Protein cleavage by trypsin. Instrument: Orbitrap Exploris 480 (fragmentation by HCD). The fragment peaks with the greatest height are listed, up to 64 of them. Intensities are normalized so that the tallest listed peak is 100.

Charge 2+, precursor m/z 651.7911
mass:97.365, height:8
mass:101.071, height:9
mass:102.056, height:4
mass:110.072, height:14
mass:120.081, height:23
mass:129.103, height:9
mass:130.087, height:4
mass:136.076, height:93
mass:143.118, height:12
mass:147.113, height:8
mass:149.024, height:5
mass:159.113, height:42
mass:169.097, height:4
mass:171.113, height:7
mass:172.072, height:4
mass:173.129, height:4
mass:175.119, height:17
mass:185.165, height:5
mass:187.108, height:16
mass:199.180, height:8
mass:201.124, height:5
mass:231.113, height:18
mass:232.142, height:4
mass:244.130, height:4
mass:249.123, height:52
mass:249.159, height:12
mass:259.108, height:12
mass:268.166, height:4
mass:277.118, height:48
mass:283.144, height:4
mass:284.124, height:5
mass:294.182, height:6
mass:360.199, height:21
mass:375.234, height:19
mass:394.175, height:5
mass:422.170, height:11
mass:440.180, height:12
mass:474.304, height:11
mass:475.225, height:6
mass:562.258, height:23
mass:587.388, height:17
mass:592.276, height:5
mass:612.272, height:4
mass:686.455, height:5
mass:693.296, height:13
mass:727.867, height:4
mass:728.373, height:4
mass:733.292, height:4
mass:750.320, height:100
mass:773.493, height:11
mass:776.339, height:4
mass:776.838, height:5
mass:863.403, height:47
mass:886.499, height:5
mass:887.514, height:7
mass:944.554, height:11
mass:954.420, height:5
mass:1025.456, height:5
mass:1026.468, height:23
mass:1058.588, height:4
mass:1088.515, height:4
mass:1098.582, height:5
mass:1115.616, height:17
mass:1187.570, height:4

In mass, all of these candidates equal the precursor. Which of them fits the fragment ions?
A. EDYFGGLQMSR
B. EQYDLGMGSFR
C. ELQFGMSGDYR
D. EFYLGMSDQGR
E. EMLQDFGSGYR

D, namely EFYLGMSDQGR. Tally of matched b and y ions: 1 for A, 1 for B, 1 for C, 11 for D and 1 for E.

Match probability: 0.99
Peak identities:
imm. Q 101.071
a1 102.056
imm. F 120.081
imm. Y 136.076
internal-LG-CO 143.118
internal-LG 171.113
y1 175.119
y2 232.142
a2 249.123
b2-H2O 259.108
b2 277.118
y3 360.199
b3-H2O 422.170
b3 440.180
y4 475.225
y5 562.258
b5-H2O 592.276
y6 693.296
y7-NH3 733.292
y7 750.320
y8 863.403
y9 1026.468